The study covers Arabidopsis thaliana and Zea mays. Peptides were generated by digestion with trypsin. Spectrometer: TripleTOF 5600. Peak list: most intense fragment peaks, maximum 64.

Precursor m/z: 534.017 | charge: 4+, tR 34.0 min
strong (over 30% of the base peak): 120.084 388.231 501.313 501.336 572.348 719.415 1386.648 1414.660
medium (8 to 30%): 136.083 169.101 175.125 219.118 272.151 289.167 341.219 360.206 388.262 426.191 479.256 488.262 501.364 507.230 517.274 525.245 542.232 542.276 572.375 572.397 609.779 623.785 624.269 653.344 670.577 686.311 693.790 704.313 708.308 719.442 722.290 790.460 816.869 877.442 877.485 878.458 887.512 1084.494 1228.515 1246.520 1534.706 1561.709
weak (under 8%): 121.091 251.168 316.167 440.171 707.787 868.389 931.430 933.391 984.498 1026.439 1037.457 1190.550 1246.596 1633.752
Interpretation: HSNSVKDEEGYPAFALVNR (secure, 99%)
Modified residues: none; Matched intensity: 56%; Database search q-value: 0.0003; Observed mass: 2132.039 Da
Interpreted peaks: y1 = 175.125; y2 = 289.167; y3 = 388.231; y4 = 501.313; y4 2+ = 251.168; y5 = 572.348; y6 = 719.415; y6 2+ = 360.206; y7 = 790.460; y8 = 887.512; b5 = 525.245; b6 = 653.344; b9 = 1026.439; b10 2+ = 542.232; b11 = 1246.520; b11 2+ = 623.785; b13 = 1414.660; b14 = 1561.709; b15 2+ = 816.869; y9-NH3 2+ = 517.274; b5-H2O = 507.230; b11-H2O = 1228.515; a13 = 1386.648; internal PA = 169.101; internal PAF = 316.167